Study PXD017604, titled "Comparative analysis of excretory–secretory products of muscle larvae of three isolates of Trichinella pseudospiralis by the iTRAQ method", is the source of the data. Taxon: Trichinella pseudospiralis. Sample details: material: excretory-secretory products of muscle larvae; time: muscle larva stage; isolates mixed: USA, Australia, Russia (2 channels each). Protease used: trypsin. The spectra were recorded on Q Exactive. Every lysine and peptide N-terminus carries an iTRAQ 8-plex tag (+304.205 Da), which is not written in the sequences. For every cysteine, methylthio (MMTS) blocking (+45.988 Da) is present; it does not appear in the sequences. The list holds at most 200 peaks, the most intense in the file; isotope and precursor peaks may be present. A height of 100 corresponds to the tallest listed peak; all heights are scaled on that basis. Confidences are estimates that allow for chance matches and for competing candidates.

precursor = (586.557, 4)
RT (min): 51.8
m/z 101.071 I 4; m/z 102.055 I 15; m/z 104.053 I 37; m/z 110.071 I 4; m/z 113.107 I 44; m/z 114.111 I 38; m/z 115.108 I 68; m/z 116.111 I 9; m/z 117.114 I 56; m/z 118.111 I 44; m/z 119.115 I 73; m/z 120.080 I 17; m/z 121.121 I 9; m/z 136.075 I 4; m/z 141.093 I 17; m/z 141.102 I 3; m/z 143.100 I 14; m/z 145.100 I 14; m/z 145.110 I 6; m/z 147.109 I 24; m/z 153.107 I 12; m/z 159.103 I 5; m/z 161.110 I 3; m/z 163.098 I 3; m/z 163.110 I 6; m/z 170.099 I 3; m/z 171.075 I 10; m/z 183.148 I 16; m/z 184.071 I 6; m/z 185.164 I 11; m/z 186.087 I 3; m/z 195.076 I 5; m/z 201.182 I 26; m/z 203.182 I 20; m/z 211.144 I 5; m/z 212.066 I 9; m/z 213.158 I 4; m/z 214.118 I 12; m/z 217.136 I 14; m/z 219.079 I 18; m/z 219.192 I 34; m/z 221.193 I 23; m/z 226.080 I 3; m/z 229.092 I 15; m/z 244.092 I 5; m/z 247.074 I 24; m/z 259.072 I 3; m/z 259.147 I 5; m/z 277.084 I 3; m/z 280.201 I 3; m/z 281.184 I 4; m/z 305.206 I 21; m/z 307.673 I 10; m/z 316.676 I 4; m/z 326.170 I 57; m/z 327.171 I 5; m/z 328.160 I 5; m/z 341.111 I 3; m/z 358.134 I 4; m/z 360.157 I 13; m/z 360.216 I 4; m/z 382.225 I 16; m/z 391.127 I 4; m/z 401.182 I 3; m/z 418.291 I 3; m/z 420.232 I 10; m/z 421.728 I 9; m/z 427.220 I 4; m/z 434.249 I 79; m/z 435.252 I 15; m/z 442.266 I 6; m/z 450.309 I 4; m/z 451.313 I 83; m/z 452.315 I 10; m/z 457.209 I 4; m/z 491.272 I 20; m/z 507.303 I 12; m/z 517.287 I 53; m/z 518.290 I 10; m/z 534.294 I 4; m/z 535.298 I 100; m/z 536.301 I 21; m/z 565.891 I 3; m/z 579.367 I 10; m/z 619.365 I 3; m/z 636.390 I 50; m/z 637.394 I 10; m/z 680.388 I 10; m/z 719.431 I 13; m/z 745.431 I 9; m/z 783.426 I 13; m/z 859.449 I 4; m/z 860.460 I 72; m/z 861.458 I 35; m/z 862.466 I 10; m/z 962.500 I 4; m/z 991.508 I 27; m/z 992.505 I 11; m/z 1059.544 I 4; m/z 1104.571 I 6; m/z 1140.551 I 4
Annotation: 451.31: y1, 579.37: y2, 636.39: y3, 783.43: y4, 1140.55: y7, 434.25: b1, 535.30: b2, 745.43: b4, 860.46: b5, 1104.57: b7, 619.37: y3-NH3, 719.43: y4-CH4SO, 517.29: b2-H2O, 507.30: a2, 183.15: internal PL-CO, 185.16: internal IV-CO, 186.09: internal GQ, 211.14: internal PL, 213.16: internal IV, 214.12: internal VN, 219.08: internal DM-CO, 226.08: internal NE-H2O, 229.09: internal NN, 244.09: internal NE, 247.07: internal DM, 259.07: internal EM[Oxidation]-H2O, 277.08: internal EM[Oxidation], 326.17: internal PLD, 328.16: internal VNN, 358.13: internal NNE, 360.16: internal LDM, 457.21: internal PLDM, 101.07: immonium Q, 102.06: immonium E, 104.05: immonium M, 113.11: reporter ion, 114.11: reporter ion, 115.11: reporter ion, 116.11: reporter ion, 117.11: reporter ion, 118.11: reporter ion, 119.12: reporter ion, 121.12: reporter ion, 327.17: internal PLD 13C, 435.25: b1 13C, 452.32: y1 13C, 518.29: b2-H2O 13C, 536.30: b2 13C, 637.39: y3 13C, 861.46: b5 13C, 862.47: b5 13C2
Top candidate: ETPLDMIVNNEM[Oxidation]GQK - 99%
Modifications: oxidation on M12
Monoisotopic mass: 2342.2071 Da
Peptide ends: one end was not made by the enzyme
Order not shown by the fragments: P3-L4, M6-I7, N9-E11